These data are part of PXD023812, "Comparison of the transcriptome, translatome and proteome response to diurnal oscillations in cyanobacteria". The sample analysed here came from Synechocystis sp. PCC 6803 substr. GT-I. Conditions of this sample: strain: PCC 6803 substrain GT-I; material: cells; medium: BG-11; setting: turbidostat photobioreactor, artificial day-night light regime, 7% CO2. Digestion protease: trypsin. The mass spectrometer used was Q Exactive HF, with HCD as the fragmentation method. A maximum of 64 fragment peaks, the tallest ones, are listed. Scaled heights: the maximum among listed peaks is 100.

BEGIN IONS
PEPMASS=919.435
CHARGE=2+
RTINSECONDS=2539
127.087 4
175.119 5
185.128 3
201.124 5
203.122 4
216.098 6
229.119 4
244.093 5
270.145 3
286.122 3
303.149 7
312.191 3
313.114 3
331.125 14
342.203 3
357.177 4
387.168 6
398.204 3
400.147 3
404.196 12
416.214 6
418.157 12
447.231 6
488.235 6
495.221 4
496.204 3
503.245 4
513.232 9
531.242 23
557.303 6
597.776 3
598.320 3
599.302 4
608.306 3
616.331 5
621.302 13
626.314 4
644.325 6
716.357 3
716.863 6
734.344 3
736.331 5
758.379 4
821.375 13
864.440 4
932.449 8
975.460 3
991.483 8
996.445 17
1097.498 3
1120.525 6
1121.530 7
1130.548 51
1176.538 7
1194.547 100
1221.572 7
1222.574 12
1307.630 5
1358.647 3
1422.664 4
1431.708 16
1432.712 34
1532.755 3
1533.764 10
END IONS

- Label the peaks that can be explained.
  {"y1 +R": 175.119, "y5": 621.302, "y6 +N[Deamidated]": 736.331, "y8 +PY": 996.445, "y9 +T": 1097.498, "y10 +P": 1194.547, "y10++": 597.776, "y11 +I": 1307.630, "y12 +D": 1422.664, "b2 +LS": 201.124, "b4 +SQ": 416.214, "b5 +D": 531.242, "b6 +I": 644.325, "y5-CH4SO": 557.303, "y8-CH4SO": 932.449, "y10-CH4SO": 1130.548, "y10-H2O": 1176.538, "b3-H2O": 270.145, "b4-H2O": 398.204, "b5-H2O": 513.232, "b6-H2O": 626.314, "a5": 503.245, "a6": 616.331, "int IPT": 312.191, "int SQD-H2O": 313.114, "int SQD": 331.125, "int QDI": 357.177, "int SSQD": 418.157}

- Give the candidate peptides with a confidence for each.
  #1 LSSQDIPTPYN[Deamidated]GM[Oxidation]LER (0.99)

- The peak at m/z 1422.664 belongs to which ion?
  It is y12 at m/z 1422.664: the last 12 residues (DIPTPYNGMLER), charge 1+.

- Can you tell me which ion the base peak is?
  For m/z 1194.547, the assignment is y10: the last 10 residues (PTPYNGMLER), charge 1+.